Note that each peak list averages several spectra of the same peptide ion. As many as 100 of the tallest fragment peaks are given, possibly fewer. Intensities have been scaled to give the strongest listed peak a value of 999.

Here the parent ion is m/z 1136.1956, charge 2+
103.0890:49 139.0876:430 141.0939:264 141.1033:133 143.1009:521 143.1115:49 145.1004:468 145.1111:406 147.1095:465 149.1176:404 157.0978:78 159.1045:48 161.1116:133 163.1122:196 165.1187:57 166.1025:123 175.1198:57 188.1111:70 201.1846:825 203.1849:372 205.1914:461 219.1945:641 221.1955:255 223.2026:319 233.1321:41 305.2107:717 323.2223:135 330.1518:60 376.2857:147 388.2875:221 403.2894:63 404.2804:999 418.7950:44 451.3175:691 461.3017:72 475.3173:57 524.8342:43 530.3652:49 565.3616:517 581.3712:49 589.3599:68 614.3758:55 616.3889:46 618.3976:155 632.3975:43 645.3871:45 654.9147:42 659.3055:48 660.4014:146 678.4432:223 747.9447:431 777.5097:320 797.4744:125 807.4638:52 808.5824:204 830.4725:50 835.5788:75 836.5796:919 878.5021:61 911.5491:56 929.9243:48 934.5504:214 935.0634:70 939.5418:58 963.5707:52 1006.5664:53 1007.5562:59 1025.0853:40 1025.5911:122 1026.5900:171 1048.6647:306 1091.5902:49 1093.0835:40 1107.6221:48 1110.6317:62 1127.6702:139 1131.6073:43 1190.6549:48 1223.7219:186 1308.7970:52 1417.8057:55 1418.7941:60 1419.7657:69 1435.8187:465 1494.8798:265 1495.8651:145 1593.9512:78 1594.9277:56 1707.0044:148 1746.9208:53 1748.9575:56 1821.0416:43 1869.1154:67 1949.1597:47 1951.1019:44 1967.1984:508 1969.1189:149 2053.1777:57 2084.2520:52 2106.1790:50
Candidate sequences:
1. (+304.21)-VK(+304.21)PDLFADVINK(+304.21): 0.99
Mods: an iTRAQ 8-plex tag on the N-terminus, an iTRAQ 8-plex tag on K2 and an iTRAQ 8-plex tag on K12
Formula: C84[13C]21H175N24[15N]3O27
Calculated mass: 2270.3766 Da
Matched intensity: 43%
Backbone bonds with an ion: 9 of 11
Taxon: Escherichia coli
Explained peaks: 451.3175 y1, 565.3616 y2, 678.4432 y3, 777.5097 y4, 963.5707 y6, 1110.6317 y7, 1223.7219 y8, 1435.8187 y10, 934.5504 y11++, 404.2804 b1, 836.5796 b2, 1048.6647 b4, 1308.7970 b6, 654.9147 b6++, 1494.8798 b8, 747.9447 b8++, 1593.9512 b9, 797.4744 b9++, 1707.0044 b10, 1821.0416 b11, 1417.8057 y10-H2O, 1418.7941 y10-NH3, 376.2857 a1, 808.5824 a2, 1127.6702 p-NH3++, 645.3871 internal-K(+304.21)PD, 659.3055 internal-PDLFAD, 305.2107 cleaved tag, 935.0634 y11++ iso1, 1495.8651 b8 iso1

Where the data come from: Sample from Escherichia coli. Peptide fragmentation: HCD.